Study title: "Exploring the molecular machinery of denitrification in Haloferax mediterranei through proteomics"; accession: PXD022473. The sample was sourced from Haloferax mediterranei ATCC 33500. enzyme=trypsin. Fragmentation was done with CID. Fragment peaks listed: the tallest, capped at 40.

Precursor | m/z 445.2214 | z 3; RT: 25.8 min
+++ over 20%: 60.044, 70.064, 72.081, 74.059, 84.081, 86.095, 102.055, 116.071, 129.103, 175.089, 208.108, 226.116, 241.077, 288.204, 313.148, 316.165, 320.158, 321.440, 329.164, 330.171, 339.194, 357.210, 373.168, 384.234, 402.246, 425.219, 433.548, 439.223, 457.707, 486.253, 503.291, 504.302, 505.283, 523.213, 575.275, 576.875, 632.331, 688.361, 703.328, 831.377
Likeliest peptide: DKIESEETNLR
P(correct): 90%
Modifications: none
Elemental formula: C54H92N16O23
Theoretical neutral mass: 1332.6521 Da
Precursor error: -7.3 ppm
Bond coverage: 6 of 10
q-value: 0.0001
From protein: DUF4268 domain-containing protein (HFX_0897, I3R308)
Position in protein: 186-196
Protein's organism: Haloferax mediterranei
Measured neutral mass: 1332.642 Da
What each peak is:
60.044  imm(S)
74.059  imm(T)
84.081  imm(K-NH3)
86.095  imm(L/I)
102.055  imm(E)
226.116  b2-H2O
288.204  y2
357.210  b3
384.234  y3-H2O
402.246  y3
439.223  prec-H2O+++
457.707  b8-H2O++
486.253  b4
503.291  y4
632.331  y5
831.377  b7